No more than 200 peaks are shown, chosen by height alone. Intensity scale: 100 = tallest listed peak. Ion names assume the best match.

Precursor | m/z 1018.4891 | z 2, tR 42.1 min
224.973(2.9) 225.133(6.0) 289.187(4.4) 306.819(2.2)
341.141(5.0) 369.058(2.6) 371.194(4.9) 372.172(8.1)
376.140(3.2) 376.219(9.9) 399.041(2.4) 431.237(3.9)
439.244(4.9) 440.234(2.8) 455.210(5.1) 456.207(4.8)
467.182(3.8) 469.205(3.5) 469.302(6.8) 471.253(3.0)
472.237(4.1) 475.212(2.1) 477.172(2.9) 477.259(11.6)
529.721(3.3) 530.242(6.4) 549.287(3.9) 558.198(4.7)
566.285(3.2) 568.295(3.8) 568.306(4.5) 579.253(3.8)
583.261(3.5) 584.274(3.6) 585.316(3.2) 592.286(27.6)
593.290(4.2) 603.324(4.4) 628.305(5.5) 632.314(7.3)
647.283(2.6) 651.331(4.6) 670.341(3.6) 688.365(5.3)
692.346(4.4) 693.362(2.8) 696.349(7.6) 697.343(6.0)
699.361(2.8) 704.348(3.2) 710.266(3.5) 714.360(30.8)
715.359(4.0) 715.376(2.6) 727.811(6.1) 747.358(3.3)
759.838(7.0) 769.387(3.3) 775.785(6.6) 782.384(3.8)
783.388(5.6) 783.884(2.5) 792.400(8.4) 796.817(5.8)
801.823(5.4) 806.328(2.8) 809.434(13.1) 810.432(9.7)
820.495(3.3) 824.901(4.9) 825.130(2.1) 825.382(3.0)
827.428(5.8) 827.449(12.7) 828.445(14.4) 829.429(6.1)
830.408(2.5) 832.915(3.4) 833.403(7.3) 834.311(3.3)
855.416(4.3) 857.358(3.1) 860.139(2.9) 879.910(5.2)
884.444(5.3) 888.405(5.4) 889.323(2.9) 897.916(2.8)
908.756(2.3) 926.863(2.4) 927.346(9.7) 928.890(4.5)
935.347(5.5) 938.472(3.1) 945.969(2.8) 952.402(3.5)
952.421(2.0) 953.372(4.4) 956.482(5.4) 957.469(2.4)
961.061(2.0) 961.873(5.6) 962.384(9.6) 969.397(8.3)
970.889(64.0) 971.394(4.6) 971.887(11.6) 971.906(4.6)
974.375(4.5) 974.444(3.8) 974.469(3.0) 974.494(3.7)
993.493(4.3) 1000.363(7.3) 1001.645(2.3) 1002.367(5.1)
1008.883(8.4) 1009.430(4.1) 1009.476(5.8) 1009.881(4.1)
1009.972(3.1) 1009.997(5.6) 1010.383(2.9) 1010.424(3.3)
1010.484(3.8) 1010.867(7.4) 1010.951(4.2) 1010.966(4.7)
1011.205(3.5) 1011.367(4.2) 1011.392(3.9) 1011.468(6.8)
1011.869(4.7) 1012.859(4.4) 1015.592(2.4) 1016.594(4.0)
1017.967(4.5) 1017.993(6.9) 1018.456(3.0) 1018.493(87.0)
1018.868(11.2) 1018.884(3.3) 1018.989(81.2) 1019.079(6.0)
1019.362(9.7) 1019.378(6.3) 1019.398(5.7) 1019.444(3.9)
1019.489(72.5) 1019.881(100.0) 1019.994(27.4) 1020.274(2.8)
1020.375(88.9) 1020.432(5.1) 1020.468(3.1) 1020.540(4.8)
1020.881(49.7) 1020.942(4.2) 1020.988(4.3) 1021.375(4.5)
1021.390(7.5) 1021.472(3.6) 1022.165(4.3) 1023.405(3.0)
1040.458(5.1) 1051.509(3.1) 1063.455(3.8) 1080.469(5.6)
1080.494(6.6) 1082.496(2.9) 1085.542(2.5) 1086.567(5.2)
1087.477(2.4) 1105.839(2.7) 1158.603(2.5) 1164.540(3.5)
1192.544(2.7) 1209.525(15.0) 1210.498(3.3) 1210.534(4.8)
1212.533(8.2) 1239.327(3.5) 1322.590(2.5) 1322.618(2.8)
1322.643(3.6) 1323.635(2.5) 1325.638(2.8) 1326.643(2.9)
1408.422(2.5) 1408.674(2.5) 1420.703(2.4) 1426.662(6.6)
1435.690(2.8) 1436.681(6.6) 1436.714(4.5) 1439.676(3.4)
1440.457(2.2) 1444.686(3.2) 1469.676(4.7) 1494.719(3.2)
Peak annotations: y3 at 289.19, b3 at 372.17, y4 at 376.22, b4-H2O at 455.21, internal LETQ at 472.24, y5 at 477.26, b5-H2O at 583.26, y6 at 592.29, y6+i at 593.29, b6-H2O at 696.35, b6-NH3 at 697.34, b6 at 714.36, b6+i at 715.36, y14(2+) at 782.38, y8 at 792.40, b7-H2O at 809.43, b7-H2O+i at 810.43, b7 at 827.45, y15(2+) at 832.92, y16-H2O(2+) at 888.41, b8-H2O at 938.47, y9 at 952.42, b8 at 956.48, prec-H2O(2+) at 1009.48, prec-H2O(2+)+i at 1009.97, prec-NH3(2+) at 1010.00, prec(2+) at 1018.49, prec(2+)+i at 1018.99, y10-NH3 at 1063.46, y10 at 1080.49, y11 at 1209.53, y11+i at 1210.53, y12 at 1322.64, y12+i at 1323.64, b12-H2O at 1426.66, y13 at 1435.69, b12 at 1444.69
Sequence: ELETQLLEQC[Carbamidomethyl]TVDTSAAK - high
Modified residues: carbamidomethylation on C10
Elemental formula: C84H142N22O34S
Mass error: -7.0 ppm
Intensity explained: 28%
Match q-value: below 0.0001
Measured neutral mass: 2034.964 Da

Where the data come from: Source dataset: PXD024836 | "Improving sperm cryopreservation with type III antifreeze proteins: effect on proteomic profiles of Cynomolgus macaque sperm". Conditions of this sample: organism: Macaca fascicularis; material: sperm. Peptides were produced with trypsin as the protease. Recorded on timsTOF Pro.